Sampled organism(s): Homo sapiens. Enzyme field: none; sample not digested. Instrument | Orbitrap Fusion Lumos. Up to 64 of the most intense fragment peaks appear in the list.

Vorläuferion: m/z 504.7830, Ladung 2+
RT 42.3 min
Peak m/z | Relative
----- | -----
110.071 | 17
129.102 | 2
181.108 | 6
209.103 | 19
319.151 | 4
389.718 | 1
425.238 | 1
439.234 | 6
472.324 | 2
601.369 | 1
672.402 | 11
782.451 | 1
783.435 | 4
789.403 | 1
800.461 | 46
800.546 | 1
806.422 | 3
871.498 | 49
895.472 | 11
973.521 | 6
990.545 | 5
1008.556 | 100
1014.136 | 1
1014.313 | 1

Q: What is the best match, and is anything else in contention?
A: HAQAERLAL, 0.99

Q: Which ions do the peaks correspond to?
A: 110.071 H immonium | 181.108 a2 | 209.103 b2 | 319.151 b3-H2O | 439.234 b8^2 | 472.324 y4 | 601.369 y5 | 672.402 y6 | 782.451 y7-H2O | 783.435 y7-NH3 | 789.403 b7-NH3 | 800.461 y7 | 806.422 b7 | 871.498 y8 | 1008.556 parent

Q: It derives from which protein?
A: Vimentin-type intermediate filament-associated coiled-coil protein (VMAC, Q2NL98), residues 38 to 46.

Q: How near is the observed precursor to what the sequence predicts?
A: The error is +0.2 ppm relative to the theoretical m/z of 504.7829.

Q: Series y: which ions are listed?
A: y4, y5, y6, y7 and y8.

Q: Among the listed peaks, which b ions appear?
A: b2, b7 and b8.